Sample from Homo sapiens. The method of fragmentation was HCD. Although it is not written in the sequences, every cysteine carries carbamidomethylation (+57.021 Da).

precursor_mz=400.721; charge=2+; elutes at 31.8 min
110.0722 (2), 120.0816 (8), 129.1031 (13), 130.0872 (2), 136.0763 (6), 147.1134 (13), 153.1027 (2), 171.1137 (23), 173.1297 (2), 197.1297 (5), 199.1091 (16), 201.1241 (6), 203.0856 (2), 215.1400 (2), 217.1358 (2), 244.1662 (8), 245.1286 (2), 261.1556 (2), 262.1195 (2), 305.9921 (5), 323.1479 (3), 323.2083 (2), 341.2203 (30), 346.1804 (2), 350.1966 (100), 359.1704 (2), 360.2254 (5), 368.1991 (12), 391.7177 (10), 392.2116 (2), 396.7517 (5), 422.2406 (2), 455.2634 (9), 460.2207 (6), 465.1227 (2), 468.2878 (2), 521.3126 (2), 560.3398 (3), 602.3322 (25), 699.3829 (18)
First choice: TPFNPPK
Probability: 0.99
Modified residues: none
Formula: C38H57N9O10
Calculated monoisotopic mass: 799.4228 Da
Matched intensity: 81%
Bond coverage: 6 of 6
Neutral mass: 799.427 Da
Order not shown by the fragments: none
Peak assignments: 350.20 y6(2+), 341.22 y3, 602.33 y5, 171.11 a2, 699.38 y6, 199.11 b2, 147.11 y1, 129.10 y1-18, 391.72 p-18(2+), 455.26 y4, 120.08 F immonium, 244.17 y2, 460.22 b4, 130.09 y1-17, 262.12 int. FN, 217.14 int. PF-28, 245.13 int. PF, 392.21 p-17(2+), 359.17 int. PFN, 346.18 b3, 323.21 y3-18